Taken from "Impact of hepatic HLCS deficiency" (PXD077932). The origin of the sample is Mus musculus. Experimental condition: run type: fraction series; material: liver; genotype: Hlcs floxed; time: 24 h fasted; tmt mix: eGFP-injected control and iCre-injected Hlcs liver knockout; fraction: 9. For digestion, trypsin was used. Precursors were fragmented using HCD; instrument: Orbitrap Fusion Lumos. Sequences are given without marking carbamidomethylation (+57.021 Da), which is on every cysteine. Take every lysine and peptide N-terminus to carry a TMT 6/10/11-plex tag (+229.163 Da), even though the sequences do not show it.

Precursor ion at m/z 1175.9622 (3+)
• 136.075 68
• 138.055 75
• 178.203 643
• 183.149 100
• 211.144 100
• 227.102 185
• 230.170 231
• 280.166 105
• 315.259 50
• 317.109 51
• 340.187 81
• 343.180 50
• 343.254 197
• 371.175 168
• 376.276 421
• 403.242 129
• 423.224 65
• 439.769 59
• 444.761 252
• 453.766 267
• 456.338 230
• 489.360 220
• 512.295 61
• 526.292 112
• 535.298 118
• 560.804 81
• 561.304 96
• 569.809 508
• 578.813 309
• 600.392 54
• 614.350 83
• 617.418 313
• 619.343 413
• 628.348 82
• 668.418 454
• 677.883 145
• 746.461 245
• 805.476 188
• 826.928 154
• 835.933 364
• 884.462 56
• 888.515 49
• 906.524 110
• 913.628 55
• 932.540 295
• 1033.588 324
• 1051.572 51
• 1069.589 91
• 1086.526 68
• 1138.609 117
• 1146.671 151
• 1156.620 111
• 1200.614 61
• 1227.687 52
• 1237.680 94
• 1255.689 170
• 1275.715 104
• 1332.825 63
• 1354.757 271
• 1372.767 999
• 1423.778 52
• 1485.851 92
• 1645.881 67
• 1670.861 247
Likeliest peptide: LLPDHTYSVVSGGDPLCIPELTWEQLK - 99%
Modified residues: only the fixed ones; Mass error: +0.5 ppm; Bond coverage: 22 of 26; Organism: Mus musculus; Precursor neutral mass: 3524.865 Da; Order not fixed by the main ion series: P3-D4, S11-D14
Annotated peaks: imm. Y (136.075), int(LP-CO) (183.149), int(LP) (211.144), int(PE) (227.102), intact tag (230.170), a1 (315.259), int(SGGD) (317.109), int(IPE) (340.187), b1 (343.254), int(PLC) (371.175), y1 (376.276), b5++ (403.242), b6-H2O++ (444.761), b6++ (453.766), b2 (456.338), y2 (489.360), b7-H2O++ (526.292), b7++ (535.298), b8-H2O++ (569.809), b8++ (578.813), y3-NH3 (600.392), y3 (617.418), b9-H2O++ (619.343), b9++ (628.348), b4 (668.418), b10++ (677.883), y4 (746.461), b5 (805.476), b14-H2O++ (826.928), b14++ (835.933), b15++ (884.462), b6-H2O (888.515), b6 (906.524), y5 (932.540), y6 (1033.588), b7-H2O (1051.572), b7 (1069.589), b8-H2O (1138.609), y7 (1146.671), b8 (1156.620), a9 (1227.687), b9-H2O (1237.680), b9 (1255.689), y8 (1275.715), b10 (1354.757), y9 (1372.767), b11-H2O (1423.778), y10 (1485.851), y11 (1645.881), b14 (1670.861)